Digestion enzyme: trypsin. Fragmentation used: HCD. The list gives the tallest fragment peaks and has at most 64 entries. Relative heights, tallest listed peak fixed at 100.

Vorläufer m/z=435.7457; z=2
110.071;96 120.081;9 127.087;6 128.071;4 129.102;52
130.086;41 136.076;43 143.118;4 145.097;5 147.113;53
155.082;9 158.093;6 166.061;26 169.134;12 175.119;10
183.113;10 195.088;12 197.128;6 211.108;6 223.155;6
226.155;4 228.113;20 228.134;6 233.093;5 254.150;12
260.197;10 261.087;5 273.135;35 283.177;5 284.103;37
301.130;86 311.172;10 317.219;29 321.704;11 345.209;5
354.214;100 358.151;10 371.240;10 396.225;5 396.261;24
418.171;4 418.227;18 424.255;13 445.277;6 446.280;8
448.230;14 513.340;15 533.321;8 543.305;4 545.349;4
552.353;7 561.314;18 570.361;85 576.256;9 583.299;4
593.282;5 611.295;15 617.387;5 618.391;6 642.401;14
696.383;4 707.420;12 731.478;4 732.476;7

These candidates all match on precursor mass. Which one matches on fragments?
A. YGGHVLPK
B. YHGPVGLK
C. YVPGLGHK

Candidate B, YHGPVGLK.

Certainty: secure, 99%
Peak labels: [(110.071, "immonium H"), (127.087, "GP-CO internal"), (129.102, "y1-H2O"), (130.086, "y1-NH3"), (136.076, "immonium Y"), (147.113, "y1"), (155.082, "GP internal"), (169.134, "PV-CO internal"), (195.088, "HG internal"), (197.128, "PV internal"), (254.150, "GPV internal"), (260.197, "y2"), (273.135, "a2"), (301.130, "b2"), (311.172, "GPVG internal"), (317.219, "y3"), (354.214, "y7(2+)"), (358.151, "b3"), (513.340, "y5"), (570.361, "y6"), (583.299, "a6"), (593.282, "b6-H2O"), (611.295, "b6"), (707.420, "y7")]